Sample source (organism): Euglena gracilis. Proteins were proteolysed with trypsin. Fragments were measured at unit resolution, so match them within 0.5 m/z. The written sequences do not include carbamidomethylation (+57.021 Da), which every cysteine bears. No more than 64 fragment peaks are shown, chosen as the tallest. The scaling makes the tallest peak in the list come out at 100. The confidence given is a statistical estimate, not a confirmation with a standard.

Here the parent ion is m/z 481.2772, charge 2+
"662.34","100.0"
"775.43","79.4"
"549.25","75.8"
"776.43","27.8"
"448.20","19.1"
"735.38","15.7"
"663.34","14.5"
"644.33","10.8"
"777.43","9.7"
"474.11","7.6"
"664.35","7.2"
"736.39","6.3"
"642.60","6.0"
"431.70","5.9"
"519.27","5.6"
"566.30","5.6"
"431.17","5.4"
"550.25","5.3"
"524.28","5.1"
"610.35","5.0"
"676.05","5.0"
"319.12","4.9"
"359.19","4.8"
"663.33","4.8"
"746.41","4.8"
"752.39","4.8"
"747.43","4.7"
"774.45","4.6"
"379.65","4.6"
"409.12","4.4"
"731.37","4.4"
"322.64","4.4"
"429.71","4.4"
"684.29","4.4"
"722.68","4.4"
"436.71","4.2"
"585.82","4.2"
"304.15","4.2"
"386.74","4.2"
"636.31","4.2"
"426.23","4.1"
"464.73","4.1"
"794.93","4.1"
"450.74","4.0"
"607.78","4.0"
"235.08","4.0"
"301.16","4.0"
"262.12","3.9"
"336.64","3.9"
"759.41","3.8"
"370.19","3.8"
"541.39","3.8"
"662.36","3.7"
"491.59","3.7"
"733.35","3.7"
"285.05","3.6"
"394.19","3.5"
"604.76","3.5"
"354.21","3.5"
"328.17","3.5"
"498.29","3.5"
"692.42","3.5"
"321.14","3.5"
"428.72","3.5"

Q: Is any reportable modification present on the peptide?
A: Nope.

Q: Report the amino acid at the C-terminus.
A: R = arginine.

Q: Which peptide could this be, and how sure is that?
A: SVILTWSR
Confidence in the match: near certain

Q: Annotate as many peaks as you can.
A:
- 262.12: y(2)
- 448.20: y(3)
- 549.25: y(4)
- 550.25: y(4) isotope
- 644.33: y(5)-H2O
- 662.34: y(5)
- 775.43: y(6)
- 776.43: y(6) isotope

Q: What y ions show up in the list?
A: y2, y3, y4, y5 and y6.

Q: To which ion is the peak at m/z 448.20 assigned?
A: m/z 448.20 is assigned as y(3), that is, the last 3 residues (WSR), charge 1+.

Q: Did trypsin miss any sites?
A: Zero missed sites.

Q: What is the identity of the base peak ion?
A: For m/z 662.34, the assignment is y(5): the last 5 residues (LTWSR), charge 1+.